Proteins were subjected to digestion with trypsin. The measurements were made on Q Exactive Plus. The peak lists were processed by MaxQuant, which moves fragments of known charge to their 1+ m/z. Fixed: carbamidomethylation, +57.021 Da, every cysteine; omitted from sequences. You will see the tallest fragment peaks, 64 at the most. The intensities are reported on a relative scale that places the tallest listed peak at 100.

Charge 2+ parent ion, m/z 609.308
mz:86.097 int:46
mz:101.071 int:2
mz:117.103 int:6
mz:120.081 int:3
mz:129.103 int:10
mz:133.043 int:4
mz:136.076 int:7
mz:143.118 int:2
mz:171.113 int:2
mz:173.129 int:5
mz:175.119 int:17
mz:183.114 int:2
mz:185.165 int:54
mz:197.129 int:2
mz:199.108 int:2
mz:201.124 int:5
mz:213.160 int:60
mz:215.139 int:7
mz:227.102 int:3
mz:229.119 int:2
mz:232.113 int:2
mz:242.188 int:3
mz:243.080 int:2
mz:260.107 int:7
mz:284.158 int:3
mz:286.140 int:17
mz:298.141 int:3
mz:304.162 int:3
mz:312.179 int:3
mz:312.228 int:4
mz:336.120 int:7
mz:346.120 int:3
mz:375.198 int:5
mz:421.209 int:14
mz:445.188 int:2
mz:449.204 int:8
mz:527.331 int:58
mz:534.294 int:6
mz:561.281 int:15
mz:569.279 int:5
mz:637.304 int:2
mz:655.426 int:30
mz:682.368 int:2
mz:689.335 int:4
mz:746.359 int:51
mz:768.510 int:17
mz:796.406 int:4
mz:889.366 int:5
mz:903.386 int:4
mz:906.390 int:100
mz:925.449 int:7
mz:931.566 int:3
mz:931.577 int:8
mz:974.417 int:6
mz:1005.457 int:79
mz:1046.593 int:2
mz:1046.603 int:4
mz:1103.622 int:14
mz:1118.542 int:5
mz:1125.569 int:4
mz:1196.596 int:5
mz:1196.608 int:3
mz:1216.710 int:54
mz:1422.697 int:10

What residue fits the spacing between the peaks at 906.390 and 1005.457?
The gap amounts to 99.067; the matching residue is valine (V) at residue mass 99.068.

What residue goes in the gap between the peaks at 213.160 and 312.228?
Peak-to-peak difference 99.068; matches valine (V), residue mass 99.068.

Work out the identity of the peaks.
y1 +R = 175.119; y2 +E = 304.162; y3 +A = 375.198; y4 +W = 561.281; y5 +Q = 689.335; y6 +G = 746.359; y7 +C = 906.390; y8 +V = 1005.457; y9 +L = 1118.542; b2 +VL = 213.160; b3 +V = 312.228; y7-NH3 = 889.366; y7-NH3^2+ = 445.188; a2 = 185.165; VC-CO internal = 232.113; VC internal = 260.107; CGQ internal = 346.120; imm. L/I = 86.097; imm. Q = 101.071; imm. C(cam) = 133.043

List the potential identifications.
VLVCGQWAER
Match confidence: confident

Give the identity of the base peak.
m/z 906.390 is y7: the last 7 residues (CGQWAER), charge 1+.